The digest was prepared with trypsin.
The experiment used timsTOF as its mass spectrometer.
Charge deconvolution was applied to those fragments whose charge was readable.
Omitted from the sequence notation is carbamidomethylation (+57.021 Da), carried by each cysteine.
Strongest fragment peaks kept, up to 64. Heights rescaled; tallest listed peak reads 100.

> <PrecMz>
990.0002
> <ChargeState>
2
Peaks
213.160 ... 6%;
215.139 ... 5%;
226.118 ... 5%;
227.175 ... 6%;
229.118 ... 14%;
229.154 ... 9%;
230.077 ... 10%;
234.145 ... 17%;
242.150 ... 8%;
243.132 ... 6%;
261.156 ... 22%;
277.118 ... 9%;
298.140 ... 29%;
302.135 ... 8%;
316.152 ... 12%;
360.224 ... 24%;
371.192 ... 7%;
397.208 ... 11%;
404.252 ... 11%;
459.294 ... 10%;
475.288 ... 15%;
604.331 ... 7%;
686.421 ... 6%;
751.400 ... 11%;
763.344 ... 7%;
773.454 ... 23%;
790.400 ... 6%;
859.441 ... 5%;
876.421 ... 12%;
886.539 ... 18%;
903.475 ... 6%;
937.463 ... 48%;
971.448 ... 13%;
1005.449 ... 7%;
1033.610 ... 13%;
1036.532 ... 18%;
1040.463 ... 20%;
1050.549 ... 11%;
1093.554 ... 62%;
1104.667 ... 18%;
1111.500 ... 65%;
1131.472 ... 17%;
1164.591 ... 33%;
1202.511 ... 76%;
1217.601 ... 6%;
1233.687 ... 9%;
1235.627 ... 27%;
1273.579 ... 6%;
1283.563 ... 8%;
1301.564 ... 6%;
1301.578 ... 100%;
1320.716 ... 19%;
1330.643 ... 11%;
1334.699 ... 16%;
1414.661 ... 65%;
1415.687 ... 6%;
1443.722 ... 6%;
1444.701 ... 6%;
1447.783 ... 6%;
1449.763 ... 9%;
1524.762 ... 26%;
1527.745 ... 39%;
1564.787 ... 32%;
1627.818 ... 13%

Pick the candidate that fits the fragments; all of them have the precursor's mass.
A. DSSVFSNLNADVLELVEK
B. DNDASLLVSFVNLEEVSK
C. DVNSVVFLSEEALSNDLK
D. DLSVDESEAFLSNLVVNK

Chosen: D (DLSVDESEAFLSNLVVNK). Totals of matched b and y ions: 0 for A, 2 for B, 0 for C and 13 for D.

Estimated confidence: 99%
Peak labels: 229.118: b(2), 261.156: y(2), 298.140: b(3)-H2O, 302.135: int. SVD, 316.152: b(3), 360.224: y(3), 397.208: b(4)-H2O, 459.294: y(4), 686.421: y(6), 773.454: y(7), 886.539: y(8), 1033.610: y(9), 1233.687: y(11), 1320.716: y(12), 1449.763: y(13), 1564.787: y(14)